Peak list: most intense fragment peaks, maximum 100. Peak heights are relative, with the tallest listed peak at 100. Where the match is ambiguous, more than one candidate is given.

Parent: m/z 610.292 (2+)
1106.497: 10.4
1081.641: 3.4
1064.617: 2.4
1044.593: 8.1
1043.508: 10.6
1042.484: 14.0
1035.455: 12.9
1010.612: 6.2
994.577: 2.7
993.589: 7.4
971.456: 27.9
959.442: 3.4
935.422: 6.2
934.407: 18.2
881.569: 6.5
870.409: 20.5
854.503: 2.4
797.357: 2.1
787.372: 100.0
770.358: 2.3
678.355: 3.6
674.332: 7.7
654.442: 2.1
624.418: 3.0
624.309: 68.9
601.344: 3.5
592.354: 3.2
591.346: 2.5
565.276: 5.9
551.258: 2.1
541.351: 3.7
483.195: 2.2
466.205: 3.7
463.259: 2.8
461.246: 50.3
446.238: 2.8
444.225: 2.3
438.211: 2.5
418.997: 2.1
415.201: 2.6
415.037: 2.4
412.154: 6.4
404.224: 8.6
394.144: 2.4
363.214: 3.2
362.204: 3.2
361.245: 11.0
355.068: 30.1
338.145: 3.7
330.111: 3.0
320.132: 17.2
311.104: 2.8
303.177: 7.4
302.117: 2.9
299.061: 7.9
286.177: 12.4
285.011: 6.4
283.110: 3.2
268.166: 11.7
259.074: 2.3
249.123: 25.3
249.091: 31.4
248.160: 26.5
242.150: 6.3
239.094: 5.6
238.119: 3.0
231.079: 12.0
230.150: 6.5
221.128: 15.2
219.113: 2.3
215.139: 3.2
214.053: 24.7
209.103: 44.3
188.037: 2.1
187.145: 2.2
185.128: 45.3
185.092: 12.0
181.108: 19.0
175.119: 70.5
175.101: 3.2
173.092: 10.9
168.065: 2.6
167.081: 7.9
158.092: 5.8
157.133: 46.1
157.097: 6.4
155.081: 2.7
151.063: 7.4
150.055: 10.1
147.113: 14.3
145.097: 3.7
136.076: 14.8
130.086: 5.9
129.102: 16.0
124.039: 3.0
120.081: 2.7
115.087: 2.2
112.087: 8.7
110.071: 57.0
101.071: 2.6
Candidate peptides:
#1 IATM[+15.9949]YYGTQR	very strong, 99%
Modifications: oxidation on M4
Monoisotopic mass: 1218.5703 Da
Intensity explained: 52%
Backbone bonds with an ion: 9 of 9
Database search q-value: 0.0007
Observed mass: 1218.569 Da
Order taken from the database: none
Explained peaks:
787.37: y6
175.12: y1
624.31: y5
461.25: y4
157.13: a2
185.13: b2
249.09: int TM[+15.9949]
971.46: y8-CH4SO
870.41: y7-CH4SO
934.41: y7
136.08: immonium Y
1035.46: y8
286.18: b3
231.08: int TM[+15.9949]-H2O
268.17: b3-H2O
173.09: int AT
1106.50: y9
112.09: immonium R-NH3
404.22: y3
303.18: y2
412.15: int TM[+15.9949]Y
158.09: y1-NH3
145.10: int AT-CO
283.11: int M[+15.9949]Y-CO
311.10: int M[+15.9949]Y
155.08: int AT-H2O
101.07: immonium Q
415.20: b4-H2O
394.14: int TM[+15.9949]Y-H2O

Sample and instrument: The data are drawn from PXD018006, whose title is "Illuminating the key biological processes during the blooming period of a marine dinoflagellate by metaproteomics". The sample derives from Prorocentrum donghaiense. Experimental condition: material: cells (field phytoplankton); setting: coastal sea, dinoflagellate bloom area; extract: tryptic peptides, high-pH reversed-phase fraction. Peptides were generated by digestion with trypsin. Instrument: Q Exactive HF, HCD.